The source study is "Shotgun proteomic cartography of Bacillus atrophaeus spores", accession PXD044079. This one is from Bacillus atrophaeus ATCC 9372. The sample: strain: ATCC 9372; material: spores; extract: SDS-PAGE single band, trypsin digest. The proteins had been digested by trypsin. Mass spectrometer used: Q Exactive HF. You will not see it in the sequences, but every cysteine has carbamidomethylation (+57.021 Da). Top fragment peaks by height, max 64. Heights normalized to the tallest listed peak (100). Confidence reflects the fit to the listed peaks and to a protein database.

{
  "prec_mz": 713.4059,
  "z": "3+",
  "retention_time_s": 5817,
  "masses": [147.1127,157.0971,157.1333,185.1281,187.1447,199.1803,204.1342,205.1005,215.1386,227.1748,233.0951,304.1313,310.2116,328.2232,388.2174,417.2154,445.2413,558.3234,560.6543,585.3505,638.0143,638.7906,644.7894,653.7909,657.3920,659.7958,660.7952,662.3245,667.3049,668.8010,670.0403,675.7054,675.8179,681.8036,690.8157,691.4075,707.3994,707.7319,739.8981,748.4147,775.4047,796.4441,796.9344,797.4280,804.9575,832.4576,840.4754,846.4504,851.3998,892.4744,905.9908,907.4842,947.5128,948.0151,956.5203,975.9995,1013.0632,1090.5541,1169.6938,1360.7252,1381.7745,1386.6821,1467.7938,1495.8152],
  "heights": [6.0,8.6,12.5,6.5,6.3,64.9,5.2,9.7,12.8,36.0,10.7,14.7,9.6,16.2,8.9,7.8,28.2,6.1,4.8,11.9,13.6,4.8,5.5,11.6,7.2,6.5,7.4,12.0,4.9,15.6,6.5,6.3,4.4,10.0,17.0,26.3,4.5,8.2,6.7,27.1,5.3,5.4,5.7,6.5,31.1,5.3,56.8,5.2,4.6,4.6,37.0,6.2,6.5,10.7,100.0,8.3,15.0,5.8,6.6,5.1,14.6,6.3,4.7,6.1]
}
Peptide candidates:
* ILTMAINPDKIRDVIGPSGK (secure)
Modified residues: none; Molecular formula: C94H164N26O28S; Calculated monoisotopic mass: 2137.1929 Da; Matched intensity: 74%; Cleavages seen: 14 of 19; Source protein: Polyribonucleotide nucleotidyltransferase (pnp, A0ABM5LWP3); Residues: 556-575; Neutral mass: 2137.196 Da; Order not fixed by the main ion series: P8-D9, K10-D13, P17-S18
Peak identities:
147.1127 y1+
157.1333 internal AI-CO
185.1281 internal AI
187.1447 internal LT-CO
199.1803 a2+
204.1342 y2+
205.1005 internal TM-CO
215.1386 internal LT
227.1748 b2+
233.0951 internal TM
304.1313 internal TMA
310.2116 b3-H2O+
328.2232 b3+
388.2174 y4+
417.2154 internal LTMA
445.2413 y5+
558.3234 y6+
585.3505 y11++
638.0143 y18+++
657.3920 y7+
675.7054 y19+++
707.3994 prec-H2O+++
707.7319 prec-NH3+++
739.8981 y14-NH3++
748.4147 y14++
796.4441 y15-NH3++
804.9575 y15++
840.4754 y16++
905.9908 y17++
947.5128 y18-H2O++
948.0151 y18-NH3++
956.5203 y18++
1013.0632 y19++
1169.6938 y11+
1381.7745 y13+
1495.8152 y14+